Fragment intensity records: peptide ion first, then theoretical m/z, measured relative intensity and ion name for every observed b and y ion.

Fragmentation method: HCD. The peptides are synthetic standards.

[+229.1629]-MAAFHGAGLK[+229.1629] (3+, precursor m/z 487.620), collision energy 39
(650.353 100) [b4]
(503.285 98) [b3]
(674.440 72) [y5]
(546.381 41) [y3]
(376.276 35) [y1]
(422.720 31) [b6^2]
(394.210 29) [b5^2]
(432.248 26) [b2]
(617.418 25) [y4]
(406.253 14) [y6^2]
(489.360 11) [y2]
(486.750 10) [b8^2]
(361.211 9) [b1]
(458.239 6) [b7^2]
(811.499 3) [y6]
(550.824 1) [y9^2]
(787.412 1) [b5]

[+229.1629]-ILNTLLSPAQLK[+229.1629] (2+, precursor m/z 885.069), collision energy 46
(343.254 100) [b1]
(570.381 60) [b3]
(671.429 57) [b4]
(376.276 51) [y1]
(456.338 47) [b2]
(784.513 29) [b5]
(785.508 29) [y5]
(489.360 26) [y2]
(617.418 12) [y3]
(600.382 10) [y9^2]
(897.597 10) [b6]
(872.540 9) [y6]
(688.456 6) [y4]
(984.629 5) [b7]
(985.624 4) [y7]

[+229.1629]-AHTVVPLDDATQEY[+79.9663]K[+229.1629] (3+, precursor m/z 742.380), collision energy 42
(638.382 100) [b4]
(539.314 81) [b3]
(737.451 80) [b5]
(376.276 54) [y1]
(438.266 49) [b2]
(270.161 44) [b3^2]
(619.305 44) [y2]
(301.207 26) [b1]
(319.695 26) [b4^2]
(748.348 20) [y3]
(369.229 17) [b5^2]
(219.637 11) [b2^2]
(977.454 8) [y5]
(417.755 4) [b6^2]
(1048.491 4) [y6]
(589.324 2) [b9^2]
(925.432 2) [b14^2]
(1062.615 2) [b8]
(1163.518 2) [y7]
(1177.641 2) [b9]
(1278.545 2) [y8]
(310.156 1) [y2^2]
(947.588 1) [b7]
(1248.679 1) [b10]

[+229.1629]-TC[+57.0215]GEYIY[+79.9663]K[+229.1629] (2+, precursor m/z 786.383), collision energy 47
(677.313 100) [b4]
(331.218 53) [b1]
(376.276 48) [y1]
(840.376 41) [b5]
(491.249 25) [b2]
(548.270 25) [b3]
(619.305 24) [y2]
(953.460 11) [b6]
(732.389 7) [y3]
(895.453 5) [y4]

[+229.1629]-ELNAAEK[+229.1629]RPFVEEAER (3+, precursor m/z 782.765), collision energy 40
(175.119 100) [y1]
(976.473 47) [y8]
(359.213 45) [b1]
(375.199 33) [y3]
(745.420 29) [y10^2]
(1086.589 27) [b15^2]
(586.340 23) [b3]
(504.241 21) [y4]
(857.457 19) [b6]
(657.377 18) [b4]
(728.414 17) [b5]
(986.549 17) [b13^2]
(472.297 15) [b2]
(994.542 12) [y15^2]
(922.028 8) [b12^2]
(607.861 7) [b7^2]
(685.911 6) [b8^2]
(938.000 6) [y14^2]
(304.162 5) [y2]
(633.284 5) [y5]
(732.352 5) [y6]
(880.978 5) [y13^2]
(1214.714 4) [b7]
(807.972 3) [b10^2]
(845.460 3) [y12^2]
(879.421 3) [y7]
(1022.067 3) [b14^2]
(566.791 2) [y9^2]
(809.941 2) [y11^2]

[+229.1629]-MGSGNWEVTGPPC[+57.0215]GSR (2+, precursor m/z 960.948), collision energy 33
(991.451 100) [b7]
(831.378 93) [y8]
(930.446 89) [y9]
(361.211 78) [b1]
(730.330 71) [y7]
(175.119 66) [y1]
(1248.588 65) [b10]
(673.309 56) [y6]
(1090.519 55) [b8]
(862.408 49) [b6]
(1191.567 44) [b9]
(676.329 42) [b5]
(1560.686 32) [y15]
(418.232 27) [b2]
(562.286 27) [b4]
(1059.489 25) [y10]
(319.172 22) [y3]
(505.264 22) [b3]
(1245.568 22) [y11]

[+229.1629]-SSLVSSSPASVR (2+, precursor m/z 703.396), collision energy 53
(517.318 100) [b3]
(404.234 82) [b2]
(175.119 80) [y1]
(317.202 46) [b1]
(616.387 42) [b4]
(703.419 20) [b5]
(529.309 13) [y5]
(274.187 11) [y2]
(790.451 9) [b6]
(361.219 5) [y3]
(877.483 4) [b7]
(432.257 2) [y4]
(889.474 2) [y9]

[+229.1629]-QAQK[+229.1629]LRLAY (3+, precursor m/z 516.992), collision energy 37
(457.795 100) [b4^2]
(514.337 45) [b5^2]
(596.374 36) [y8^2]
(182.081 27) [y1]
(358.229 27) [b1]
(429.266 18) [b2]
(253.118 9) [y2]
(592.387 9) [b6^2]

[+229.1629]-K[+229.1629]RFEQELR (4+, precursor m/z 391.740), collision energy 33
(288.203 100) [y2]
(426.252 66) [b6^3]
(417.246 52) [y3]
(175.119 48) [y1]
(545.304 31) [y4]
(383.238 24) [b5^3]
(340.552 21) [b4^3]
(463.947 21) [b7^3]
(510.324 17) [b4^2]
(248.515 14) [b2^3]
(294.218 14) [b1^2]
(638.874 14) [b6^2]
(674.347 7) [y5]
(821.415 7) [y6]

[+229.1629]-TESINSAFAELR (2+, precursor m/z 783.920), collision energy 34
(288.203 100) [y2]
(175.119 55) [y1]
(1279.637 45) [b10]
(932.489 43) [b7]
(460.260 39) [b2]
(1107.579 34) [y10]
(547.292 25) [b3]
(331.218 24) [b1]
(774.419 22) [b5]
(1079.557 22) [b8]
(660.377 21) [b4]
(1150.594 20) [b9]
(1236.622 20) [y11]
(861.452 19) [b6]
(907.463 19) [y8]
(1392.721 13) [b11]
(793.420 12) [y7]
(1020.547 9) [y9]
(635.351 7) [y5]
(488.283 6) [y4]
(706.388 6) [y6]
(417.246 4) [y3]